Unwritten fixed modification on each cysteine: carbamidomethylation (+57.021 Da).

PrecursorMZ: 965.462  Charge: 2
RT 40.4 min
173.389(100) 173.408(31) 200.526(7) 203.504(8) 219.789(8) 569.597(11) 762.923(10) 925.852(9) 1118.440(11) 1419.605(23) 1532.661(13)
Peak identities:
mz,ion
1118.44,y9
1419.61,y12
1532.66,y13
Call: GLGGLISTINCFSSTSCR
Chance of being right: 60%
Alternative assignments: -
Measured neutral mass: 1928.909 Da

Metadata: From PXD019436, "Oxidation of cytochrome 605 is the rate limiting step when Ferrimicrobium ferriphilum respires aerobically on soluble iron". organism=Ferrimicrobium acidiphilum DSM 19497. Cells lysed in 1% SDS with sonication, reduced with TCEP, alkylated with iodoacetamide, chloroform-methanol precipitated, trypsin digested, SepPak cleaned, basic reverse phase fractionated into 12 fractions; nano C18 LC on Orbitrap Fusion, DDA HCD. The sample: run type: fraction series; strain: DSM 19497; material: cells; fraction: basic reverse phase fraction 06. Peptides were generated by digestion with trypsin. The mass spectrometer used was Orbitrap Fusion, with HCD as the fragmentation method.